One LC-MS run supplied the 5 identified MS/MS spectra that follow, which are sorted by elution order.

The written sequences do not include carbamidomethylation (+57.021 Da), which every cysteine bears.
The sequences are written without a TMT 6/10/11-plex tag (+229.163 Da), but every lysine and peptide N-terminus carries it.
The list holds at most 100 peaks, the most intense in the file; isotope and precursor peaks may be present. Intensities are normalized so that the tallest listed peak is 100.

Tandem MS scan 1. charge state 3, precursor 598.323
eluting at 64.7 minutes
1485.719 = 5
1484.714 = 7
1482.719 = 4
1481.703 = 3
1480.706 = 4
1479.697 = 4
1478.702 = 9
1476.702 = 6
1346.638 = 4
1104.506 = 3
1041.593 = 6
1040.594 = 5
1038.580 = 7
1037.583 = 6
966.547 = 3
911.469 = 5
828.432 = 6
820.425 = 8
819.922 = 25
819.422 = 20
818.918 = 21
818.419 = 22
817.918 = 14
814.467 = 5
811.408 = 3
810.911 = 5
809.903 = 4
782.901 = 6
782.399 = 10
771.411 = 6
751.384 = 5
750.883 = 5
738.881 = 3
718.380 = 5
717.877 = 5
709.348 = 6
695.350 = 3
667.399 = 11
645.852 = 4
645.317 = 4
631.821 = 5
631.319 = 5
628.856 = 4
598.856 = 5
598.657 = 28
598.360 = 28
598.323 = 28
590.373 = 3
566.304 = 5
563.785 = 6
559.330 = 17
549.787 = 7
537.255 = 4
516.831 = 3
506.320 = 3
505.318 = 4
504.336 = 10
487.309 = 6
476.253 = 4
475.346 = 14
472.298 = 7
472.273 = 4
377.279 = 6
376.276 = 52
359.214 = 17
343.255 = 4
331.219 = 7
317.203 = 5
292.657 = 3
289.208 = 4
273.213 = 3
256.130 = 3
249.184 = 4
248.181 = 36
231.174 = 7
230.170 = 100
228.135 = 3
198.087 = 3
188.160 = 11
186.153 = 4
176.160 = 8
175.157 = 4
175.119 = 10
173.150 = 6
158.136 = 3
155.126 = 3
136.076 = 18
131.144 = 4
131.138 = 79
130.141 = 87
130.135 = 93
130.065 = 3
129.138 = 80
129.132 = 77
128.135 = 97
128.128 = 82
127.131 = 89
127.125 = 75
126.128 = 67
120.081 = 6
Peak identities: 376.276 y1; 475.346 y2; 717.877 y11²⁺; 359.214 b1; 472.298 b2; 559.330 b3; 771.411 b5; 828.432 b6; 911.469 b7-H2O; 331.219 a1; 598.323 p³⁺; 230.170 whole tag; 126.128 tag reporter; 127.125 tag reporter; 127.131 tag reporter; 128.128 tag reporter; 128.135 tag reporter; 129.132 tag reporter; 129.138 tag reporter; 130.135 tag reporter; 130.141 tag reporter; 131.138 tag reporter; 131.144 tag reporter; 231.174 whole tag+i; 377.279 y1+i; 598.657 p³⁺+i; 718.380 y11²⁺+i
Leading candidate: ELSPDGTM(ox)NQVK (near certain, 99%)
Theoretical neutral mass: 1791.9442 Da
Source protein: Apolipoprotein D (Apod, P51910)
Organism: Mus musculus
Residues the ladder does not order: P4-D5, T7-Q10

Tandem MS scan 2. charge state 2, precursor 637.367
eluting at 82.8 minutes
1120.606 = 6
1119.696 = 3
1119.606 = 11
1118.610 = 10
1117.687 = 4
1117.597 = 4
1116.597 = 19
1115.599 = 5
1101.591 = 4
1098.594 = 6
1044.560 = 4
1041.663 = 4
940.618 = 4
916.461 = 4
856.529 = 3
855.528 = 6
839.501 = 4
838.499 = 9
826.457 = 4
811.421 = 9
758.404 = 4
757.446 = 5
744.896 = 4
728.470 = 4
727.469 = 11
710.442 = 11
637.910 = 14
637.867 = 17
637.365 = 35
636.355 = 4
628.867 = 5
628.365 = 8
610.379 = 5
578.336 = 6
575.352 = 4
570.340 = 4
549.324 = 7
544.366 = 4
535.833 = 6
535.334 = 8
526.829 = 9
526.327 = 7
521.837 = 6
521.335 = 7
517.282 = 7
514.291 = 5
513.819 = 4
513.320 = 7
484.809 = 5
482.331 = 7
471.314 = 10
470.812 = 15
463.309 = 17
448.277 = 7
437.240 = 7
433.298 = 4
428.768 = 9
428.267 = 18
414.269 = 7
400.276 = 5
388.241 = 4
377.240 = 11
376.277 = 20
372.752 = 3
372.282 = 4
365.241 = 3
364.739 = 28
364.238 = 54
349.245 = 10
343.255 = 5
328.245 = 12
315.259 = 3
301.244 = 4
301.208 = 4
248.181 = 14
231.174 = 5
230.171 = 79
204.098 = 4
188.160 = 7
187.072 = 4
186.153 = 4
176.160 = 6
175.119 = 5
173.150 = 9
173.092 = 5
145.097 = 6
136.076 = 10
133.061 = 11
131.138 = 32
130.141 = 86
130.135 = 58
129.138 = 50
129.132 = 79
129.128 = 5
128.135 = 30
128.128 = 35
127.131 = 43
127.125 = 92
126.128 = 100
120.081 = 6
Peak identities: 376.277 y1; 610.379 y3; 757.446 y4; 388.241 b2; 517.282 b3; 628.365 p-H2O²⁺; 637.365 p²⁺; 120.081 imm(F); 230.171 whole tag; 126.128 tag reporter; 127.125 tag reporter; 127.131 tag reporter; 128.128 tag reporter; 128.135 tag reporter; 129.128 tag reporter; 129.132 tag reporter; 129.138 tag reporter; 130.135 tag reporter; 130.141 tag reporter; 131.138 tag reporter; 231.174 whole tag+i; 628.867 p-H2O²⁺+i; 637.867 p²⁺+i
Leading candidate: GTEFSFK (very likely, 90%)
Theoretical neutral mass: 1272.7120 Da
Source protein: Periaxin (Prx, O55103)
Organism: Mus musculus
Residues the ladder does not order: G1-T2, S5-F6

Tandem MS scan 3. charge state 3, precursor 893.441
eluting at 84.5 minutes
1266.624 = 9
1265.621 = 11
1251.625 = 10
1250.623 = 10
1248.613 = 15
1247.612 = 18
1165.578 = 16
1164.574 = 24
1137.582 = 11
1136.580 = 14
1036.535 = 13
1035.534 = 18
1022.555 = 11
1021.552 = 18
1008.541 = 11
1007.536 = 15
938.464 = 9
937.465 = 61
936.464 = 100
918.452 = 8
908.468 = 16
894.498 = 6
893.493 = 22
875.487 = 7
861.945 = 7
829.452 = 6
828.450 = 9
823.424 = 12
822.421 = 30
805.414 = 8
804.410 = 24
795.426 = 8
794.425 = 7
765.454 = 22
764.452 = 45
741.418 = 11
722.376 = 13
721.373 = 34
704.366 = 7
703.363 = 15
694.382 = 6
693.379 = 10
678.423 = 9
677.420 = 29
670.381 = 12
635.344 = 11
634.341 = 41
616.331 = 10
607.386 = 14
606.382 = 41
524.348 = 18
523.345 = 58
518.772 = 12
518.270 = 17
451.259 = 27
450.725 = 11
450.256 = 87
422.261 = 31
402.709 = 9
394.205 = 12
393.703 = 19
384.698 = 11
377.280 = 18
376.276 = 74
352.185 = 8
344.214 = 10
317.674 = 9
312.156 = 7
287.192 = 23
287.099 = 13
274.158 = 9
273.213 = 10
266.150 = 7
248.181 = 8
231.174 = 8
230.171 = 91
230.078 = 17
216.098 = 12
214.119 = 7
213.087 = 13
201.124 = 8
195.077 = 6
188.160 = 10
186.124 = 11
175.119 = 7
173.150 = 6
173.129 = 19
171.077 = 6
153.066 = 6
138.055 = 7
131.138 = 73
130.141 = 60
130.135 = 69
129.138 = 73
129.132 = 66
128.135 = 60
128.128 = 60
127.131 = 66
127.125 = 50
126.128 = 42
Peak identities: 376.276 y1; 523.345 y2; 670.381 y3; 741.418 y4; 828.450 y5; 287.192 b1; 450.256 b2; 634.341 b4; 721.373 b5; 822.421 b6; 936.464 b7; 1035.534 b8; 1164.574 b9; 1265.621 b10; 606.382 y3-CH4SO; 677.420 y4-CH4SO; 764.452 y5-CH4SO; 893.493 y6-CH4SO; 1021.552 y8-CH4SO; 1250.623 y10-CH4SO; 616.331 b4-H2O; 703.363 b5-H2O; 804.410 b6-H2O; 918.452 b7-H2O; 1247.612 b10-H2O; 422.261 a2; 693.379 a5; 794.425 a6; 908.468 a7; 1007.536 a8; 1136.580 a9; 173.129 int TV-CO; 186.124 int NV-CO; 201.124 int TV; 214.119 int NV; 216.098 int TN; 230.078 int ND; 287.099 int NDG; 230.171 whole tag; 126.128 tag reporter; 127.125 tag reporter; 127.131 tag reporter; 128.128 tag reporter; 128.135 tag reporter; 129.132 tag reporter; 129.138 tag reporter; 130.135 tag reporter; 130.141 tag reporter; 131.138 tag reporter; 231.174 whole tag+i; 377.280 y1+i; 451.259 b2+i; 524.348 y2+i; 607.386 y3-CH4SO+i; 635.344 b4+i; 678.423 y4-CH4SO+i; 694.382 a5+i; 704.366 b5-H2O+i; 722.376 b5+i; 765.454 y5-CH4SO+i; 805.414 b6-H2O+i; 823.424 b6+i; 829.452 y5+i; 894.498 y6-CH4SO+i; 937.465 b7+i; 938.464 b7+2i; 1008.541 a8+i; 1022.555 y8-CH4SO+i; 1036.535 b8+i; 1137.582 a9+i; 1165.578 b9+i; 1248.613 b10-H2O+i; 1251.625 y10-CH4SO+i; 1266.624 b10+i
Leading candidate: GYPSSTNVETVNDGAESAM(ox)FK (near certain, 99%)
Theoretical neutral mass: 2677.2947 Da
Source protein: Advillin (Avil, O88398)
Organism: Mus musculus
Residues the ladder does not order: P3-S4, V11-E16

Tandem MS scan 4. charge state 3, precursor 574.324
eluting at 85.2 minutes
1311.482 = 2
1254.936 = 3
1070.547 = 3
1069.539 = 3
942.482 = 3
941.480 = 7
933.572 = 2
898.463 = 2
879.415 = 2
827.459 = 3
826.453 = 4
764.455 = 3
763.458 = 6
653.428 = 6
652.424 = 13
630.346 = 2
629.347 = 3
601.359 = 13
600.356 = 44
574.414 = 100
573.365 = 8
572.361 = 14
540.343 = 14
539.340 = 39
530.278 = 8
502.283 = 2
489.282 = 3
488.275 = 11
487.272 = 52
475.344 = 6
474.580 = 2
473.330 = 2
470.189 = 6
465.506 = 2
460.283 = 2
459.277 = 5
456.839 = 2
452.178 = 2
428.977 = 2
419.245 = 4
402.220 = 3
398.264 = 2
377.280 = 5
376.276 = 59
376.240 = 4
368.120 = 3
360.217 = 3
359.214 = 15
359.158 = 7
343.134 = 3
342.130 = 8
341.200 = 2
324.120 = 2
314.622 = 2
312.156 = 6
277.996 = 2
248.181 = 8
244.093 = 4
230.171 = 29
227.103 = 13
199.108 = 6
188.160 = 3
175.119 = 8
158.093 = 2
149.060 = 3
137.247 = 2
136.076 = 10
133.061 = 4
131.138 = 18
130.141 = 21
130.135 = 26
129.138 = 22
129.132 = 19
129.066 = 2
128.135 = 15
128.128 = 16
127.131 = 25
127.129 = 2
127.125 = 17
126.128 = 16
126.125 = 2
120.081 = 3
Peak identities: 376.276 y1; 539.340 y2; 652.424 y3; 359.214 b1; 487.272 b2; 600.356 b3; 826.453 b5; 941.480 b6; 1069.539 b7; 763.458 y4-NH3; 459.277 a2; 572.361 a3; 199.108 int PE-CO; 227.103 int PE; 244.093 int DQ; 324.120 int PED-H2O; 342.130 int PED; 470.189 int PEDQ; 136.076 imm(Y); 230.171 whole tag; 126.125 tag reporter; 126.128 tag reporter; 127.125 tag reporter; 127.129 tag reporter; 127.131 tag reporter; 128.128 tag reporter; 128.135 tag reporter; 129.132 tag reporter; 129.138 tag reporter; 130.135 tag reporter; 130.141 tag reporter; 131.138 tag reporter; 343.134 int PED+i; 360.217 b1+i; 377.280 y1+i; 460.283 a2+i; 488.275 b2+i; 489.282 b2+2i; 540.343 y2+i; 573.365 a3+i; 601.359 b3+i; 653.428 y3+i; 764.455 y4-NH3+i; 827.459 b5+i; 942.482 b6+i; 1070.547 b7+i
Leading candidate: EQIPEDQLYK (near certain, 99%)
Theoretical neutral mass: 1719.9449 Da
Source protein: Calcium-transporting ATPase (Atp2b3, Q0VF55)
Organism: Mus musculus
Residues the ladder does not order: P4-E5

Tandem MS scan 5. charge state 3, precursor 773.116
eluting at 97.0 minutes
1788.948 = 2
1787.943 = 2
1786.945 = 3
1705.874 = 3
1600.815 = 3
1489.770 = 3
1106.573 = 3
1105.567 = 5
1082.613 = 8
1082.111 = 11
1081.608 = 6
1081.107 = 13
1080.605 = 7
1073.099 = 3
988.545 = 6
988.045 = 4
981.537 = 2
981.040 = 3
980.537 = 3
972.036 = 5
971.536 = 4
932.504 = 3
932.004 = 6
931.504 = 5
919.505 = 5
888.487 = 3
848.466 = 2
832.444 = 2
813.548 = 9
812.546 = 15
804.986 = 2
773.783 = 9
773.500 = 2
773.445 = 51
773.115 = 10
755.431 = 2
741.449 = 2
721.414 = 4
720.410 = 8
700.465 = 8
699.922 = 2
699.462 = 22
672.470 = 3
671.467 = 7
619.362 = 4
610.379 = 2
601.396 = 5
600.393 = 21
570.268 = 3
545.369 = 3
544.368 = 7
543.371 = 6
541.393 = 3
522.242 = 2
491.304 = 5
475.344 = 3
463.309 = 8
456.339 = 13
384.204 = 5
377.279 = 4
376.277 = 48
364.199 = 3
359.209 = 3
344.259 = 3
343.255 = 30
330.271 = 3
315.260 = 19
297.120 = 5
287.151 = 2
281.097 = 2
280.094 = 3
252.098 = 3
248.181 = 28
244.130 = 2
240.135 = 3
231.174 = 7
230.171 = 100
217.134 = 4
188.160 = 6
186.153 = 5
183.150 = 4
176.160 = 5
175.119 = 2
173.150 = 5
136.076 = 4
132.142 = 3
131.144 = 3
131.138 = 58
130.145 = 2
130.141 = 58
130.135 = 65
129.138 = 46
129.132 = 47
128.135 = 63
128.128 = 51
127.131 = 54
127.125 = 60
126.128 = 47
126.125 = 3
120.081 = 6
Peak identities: 376.277 y1; 491.304 y2; 619.362 y3; 720.410 y4; 848.466 y5; 919.505 y6; 1105.567 y8; 931.504 y15²⁺; 988.045 y16²⁺; 343.255 b1; 456.339 b2; 543.371 b3; 600.393 b4; 699.462 b5; 812.546 b6; 699.922 b11²⁺; 971.536 b16²⁺; 315.260 a1; 671.467 a5; 773.115 p³⁺; 244.130 int SGV; 120.081 imm(F); 230.171 whole tag; 126.125 tag reporter; 126.128 tag reporter; 127.125 tag reporter; 127.131 tag reporter; 128.128 tag reporter; 128.135 tag reporter; 129.132 tag reporter; 129.138 tag reporter; 130.135 tag reporter; 130.141 tag reporter; 130.145 tag reporter; 131.138 tag reporter; 131.144 tag reporter; 132.142 tag reporter+i; 231.174 whole tag+i; 344.259 b1+i; 377.279 y1+i; 601.396 b4+i; 672.470 a5+i; 700.465 b5+i; 721.414 y4+i; 813.548 b6+i; 932.004 y15²⁺+i; 932.504 y15²⁺+2i; 972.036 b16²⁺+i; 988.545 y16²⁺+i; 1106.573 y8+i
Leading candidate: LLSGVLPFRGEAQTQDK (near certain, 99%)
Theoretical neutral mass: 2316.3207 Da
Source protein: Nesprin-1 (Syne1, Q6ZWR6)
Organism: Mus musculus
Residues the ladder does not order: P7-R9, G10-E11

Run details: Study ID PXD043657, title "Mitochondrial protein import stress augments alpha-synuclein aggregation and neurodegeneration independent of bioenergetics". The sample was taken from Mus musculus. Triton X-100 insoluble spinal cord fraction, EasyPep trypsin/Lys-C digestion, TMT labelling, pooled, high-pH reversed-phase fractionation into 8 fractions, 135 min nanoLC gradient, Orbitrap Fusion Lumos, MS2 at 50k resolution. Conditions of this sample: material: spinal cord, Triton X-100 insoluble fraction; extract: 0.5% Triton X-100 insoluble fraction. Digestion enzyme: trypsin. Mass spectrometer used: Orbitrap Fusion Lumos.